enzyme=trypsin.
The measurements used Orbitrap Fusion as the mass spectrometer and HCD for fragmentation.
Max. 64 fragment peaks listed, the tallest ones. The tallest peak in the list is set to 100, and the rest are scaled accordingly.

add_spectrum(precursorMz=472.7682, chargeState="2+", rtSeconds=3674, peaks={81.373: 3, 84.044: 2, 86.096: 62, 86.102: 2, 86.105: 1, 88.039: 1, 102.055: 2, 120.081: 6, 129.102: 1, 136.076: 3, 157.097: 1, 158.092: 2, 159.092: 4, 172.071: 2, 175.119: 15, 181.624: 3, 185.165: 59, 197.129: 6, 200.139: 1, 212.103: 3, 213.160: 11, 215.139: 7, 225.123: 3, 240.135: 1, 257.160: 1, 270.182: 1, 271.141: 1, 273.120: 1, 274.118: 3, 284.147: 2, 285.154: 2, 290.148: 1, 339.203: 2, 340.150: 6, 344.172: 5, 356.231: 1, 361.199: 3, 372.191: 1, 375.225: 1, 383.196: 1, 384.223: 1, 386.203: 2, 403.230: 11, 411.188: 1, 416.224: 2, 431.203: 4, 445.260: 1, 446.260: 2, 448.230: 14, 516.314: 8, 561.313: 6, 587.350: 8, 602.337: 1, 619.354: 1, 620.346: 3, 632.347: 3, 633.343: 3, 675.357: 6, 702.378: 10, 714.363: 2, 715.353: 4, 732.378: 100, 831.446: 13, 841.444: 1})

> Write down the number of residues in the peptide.
It has 8 residues.

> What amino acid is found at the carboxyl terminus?
Arginine [R].

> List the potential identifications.
LVGNISWR
ID confidence: 0.99

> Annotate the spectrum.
{"L/I immonium": 86.10, "int(VG-CO)": 129.10, "int(VG)": 157.10, "y1-NH3": 158.09, "W immonium": 159.09, "int(GN)": 172.07, "y1": 175.12, "a2": 185.17, "b2": 213.16, "b3": 270.18, "int(VGN)": 271.14, "int(SW)": 274.12, "int(GNI)": 285.15, "y2-NH3": 344.17, "a4": 356.23, "y2": 361.20, "int(GNIS)": 372.19, "b4": 384.22, "y7++": 416.22, "y3-NH3": 431.20, "y3": 448.23, "y4": 561.31, "y5": 675.36, "y6-H2O": 714.36, "y6-NH3": 715.35, "y6": 732.38, "y7": 831.45}

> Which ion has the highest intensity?
Assignment for m/z 732.378: y6, i.e. the last 6 residues (GNISWR), charge 1+.

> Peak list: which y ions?
y1, y2, y3, y4, y5, y6 and y7.

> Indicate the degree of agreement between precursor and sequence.
The m/z calculates to 472.7693, so the error is -2.2 ppm.